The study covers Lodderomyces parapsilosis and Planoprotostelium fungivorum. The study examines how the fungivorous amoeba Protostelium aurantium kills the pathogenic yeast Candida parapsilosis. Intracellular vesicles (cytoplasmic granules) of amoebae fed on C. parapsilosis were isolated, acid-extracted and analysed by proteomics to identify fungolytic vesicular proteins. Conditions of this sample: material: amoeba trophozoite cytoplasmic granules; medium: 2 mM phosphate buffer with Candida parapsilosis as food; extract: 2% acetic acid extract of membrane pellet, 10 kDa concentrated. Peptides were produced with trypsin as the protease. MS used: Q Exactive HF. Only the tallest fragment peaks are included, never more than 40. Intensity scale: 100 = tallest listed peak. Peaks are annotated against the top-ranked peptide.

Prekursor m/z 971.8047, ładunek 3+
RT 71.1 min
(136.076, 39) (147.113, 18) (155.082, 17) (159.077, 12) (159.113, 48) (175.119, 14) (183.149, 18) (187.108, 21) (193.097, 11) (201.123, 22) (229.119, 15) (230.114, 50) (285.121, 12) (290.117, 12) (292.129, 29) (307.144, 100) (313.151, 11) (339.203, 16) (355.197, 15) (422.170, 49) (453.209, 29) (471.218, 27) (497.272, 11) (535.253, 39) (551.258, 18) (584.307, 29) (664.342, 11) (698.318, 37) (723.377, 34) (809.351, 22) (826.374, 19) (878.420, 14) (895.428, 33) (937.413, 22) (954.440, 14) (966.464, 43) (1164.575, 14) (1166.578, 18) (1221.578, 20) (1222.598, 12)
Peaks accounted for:
- y1+, 147.113
- y2+, 307.144
- y3+, 422.170
- y4+, 535.253
- y5+, 698.318
- y6+, 826.374
- y7+, 954.440
- y10+, 1221.578
- b2+, 187.108
- b13+, 1164.575
- y2-NH3+, 290.117
- y6-NH3+, 809.351
- y7-NH3+, 937.413
- b4-H2O+, 313.151
- b6-H2O+, 471.218
- b7-H2O+, 584.307
- a2+, 159.113
- int(GP), 155.082
- int(SA), 159.077
- int(DI-CO), 201.123
- int(DI), 229.119
- int(QY), 292.129
- int(PLQ), 339.203
- imm(Y), 136.076
Rank 1: SVGSSALVGYAATDIDANGPLQQYLDC[+57.0215]K
Probability: 90%
Formula: C125H197N33O45S
Monoisotopic mass: 2912.3862 Da
Mass error: +2.1 ppm
Cleavages seen: 10 of 27
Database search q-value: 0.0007
Species: Planoprotostelium fungivorum
Order taken from the database: S1-V2, G3-T13, D14-N18, G19-L21